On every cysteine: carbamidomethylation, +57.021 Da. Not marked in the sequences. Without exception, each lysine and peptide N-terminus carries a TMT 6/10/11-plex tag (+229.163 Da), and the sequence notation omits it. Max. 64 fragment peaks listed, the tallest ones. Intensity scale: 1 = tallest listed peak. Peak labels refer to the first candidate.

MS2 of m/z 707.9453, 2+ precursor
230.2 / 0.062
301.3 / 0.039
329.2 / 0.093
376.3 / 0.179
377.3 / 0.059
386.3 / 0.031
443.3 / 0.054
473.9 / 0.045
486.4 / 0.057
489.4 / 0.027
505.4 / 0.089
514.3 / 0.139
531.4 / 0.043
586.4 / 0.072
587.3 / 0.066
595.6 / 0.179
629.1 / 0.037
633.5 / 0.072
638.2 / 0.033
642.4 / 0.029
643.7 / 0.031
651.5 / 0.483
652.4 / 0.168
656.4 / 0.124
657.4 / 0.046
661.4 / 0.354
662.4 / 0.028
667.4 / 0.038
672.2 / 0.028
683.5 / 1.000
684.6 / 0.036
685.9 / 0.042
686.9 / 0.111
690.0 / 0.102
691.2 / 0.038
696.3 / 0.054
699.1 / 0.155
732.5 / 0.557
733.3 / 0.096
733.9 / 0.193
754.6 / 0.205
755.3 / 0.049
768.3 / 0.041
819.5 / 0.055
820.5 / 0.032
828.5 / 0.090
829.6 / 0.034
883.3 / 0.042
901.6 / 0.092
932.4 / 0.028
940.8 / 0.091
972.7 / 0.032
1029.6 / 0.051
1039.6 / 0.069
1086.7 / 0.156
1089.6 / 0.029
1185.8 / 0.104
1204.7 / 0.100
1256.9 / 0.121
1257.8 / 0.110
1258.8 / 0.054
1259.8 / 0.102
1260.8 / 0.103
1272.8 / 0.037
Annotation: 376.3 = y1, 489.4 = y2, 586.4 = y3, 683.5 = y4, 754.6 = y5, 901.6 = y6, 972.7 = y7, 1029.6 = y8, 1086.7 = y9, 329.2 = b1, 386.3 = b2, 443.3 = b3, 514.3 = b4, 661.4 = b5, 732.5 = b6, 1039.6 = b9, 301.3 = a1, 486.4 = a4, 633.5 = a5, 699.1 = parent-H2O 2+, 377.3 = y1 M+1, 662.4 = b5 M+1, 684.6 = y4 M+1
Peptide call: VGGAFAPPLK
Match probability: 0.99
Also possible: none found
PTMs: only the fixed ones | Elemental formula: C62[13C]8H113N13[15N]2O15 | Calculated mass: 1413.8750 Da | Mass error: +0.8 ppm | Explained intensity: 51% | Bonds covered: 9 of 9 | Protein match: Chromodomain-helicase-DNA-binding protein 9 (CHD9, Q3L8U1) | Location: 2572-2581 | Protein's organism: Homo sapiens | Stretches of unproven order: none

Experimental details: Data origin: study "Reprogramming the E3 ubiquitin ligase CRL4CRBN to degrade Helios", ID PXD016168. The biological source of the sample is Homo sapiens. Sample details: run type: fraction series; strain: Jurkat; material: cells; health: T-cell acute lymphoblastic leukemia cell line; time: 4 hours; tmt channels: vehicle (DMSO) x3, ALV1 1 µM, ALV2 1 µM; fraction: 19. Digestion of the proteins employed trypsin. Mass spectrometer: Orbitrap Fusion Lumos. Fragmentation method: CID. Expect fragment mass errors of up to 0.5 m/z.